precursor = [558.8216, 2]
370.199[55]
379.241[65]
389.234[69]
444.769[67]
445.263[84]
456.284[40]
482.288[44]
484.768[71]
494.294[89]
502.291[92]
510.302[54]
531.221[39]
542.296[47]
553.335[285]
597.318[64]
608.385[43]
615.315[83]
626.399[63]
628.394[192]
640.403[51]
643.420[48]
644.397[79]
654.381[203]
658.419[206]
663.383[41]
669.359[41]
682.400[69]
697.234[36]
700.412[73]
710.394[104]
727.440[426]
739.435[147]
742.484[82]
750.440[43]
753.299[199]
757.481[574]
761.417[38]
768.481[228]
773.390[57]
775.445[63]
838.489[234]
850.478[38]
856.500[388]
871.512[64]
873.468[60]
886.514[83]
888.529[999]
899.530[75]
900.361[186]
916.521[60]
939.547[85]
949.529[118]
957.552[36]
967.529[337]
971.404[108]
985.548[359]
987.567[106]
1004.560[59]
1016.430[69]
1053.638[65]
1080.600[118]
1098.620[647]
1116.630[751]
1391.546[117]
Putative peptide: EVMVRIKEL
Confidence: 0.99
Mods: none; Molecular formula: C49H89N13O14S; Monoisotopic mass: 1115.6373 Da; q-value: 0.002; From protein: Chromodomain Y-like protein (CDYL, Q9Y232); Measured neutral mass: 1115.629 Da; Residues whose order the peaks leave open: none
Fragment matches: 888.529 is y7 | 1116.630 is precursor | 757.481 is y6 | 856.500 is b7 | 985.548 is b8 | 967.529 is b8-H2O | 838.489 is b7-H2O | 658.419 is y5 | 987.567 is y8 | 710.394 is b6-H2O | 494.294 is y8(2+) | 615.315 is b5 | 484.768 is b8-NH3(2+) | 389.234 is y3 | 444.769 is y7(2+) | 379.241 is y6(2+) | 871.512 is y7-NH3 | 597.318 is b5-H2O | 640.403 is y5-H2O | 957.552 is a8

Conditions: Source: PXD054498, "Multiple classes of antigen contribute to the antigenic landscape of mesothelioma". Source organism: Homo sapiens. The sample: material: pleural effusion cells; clinical group: epithelioid malignant pleural mesothelioma; extract: HLA class I peptides (W6/32 immunoprecipitation). The experiment did not involve protease digestion of the sample. Measured on Bruker Daltonics timsTOF series.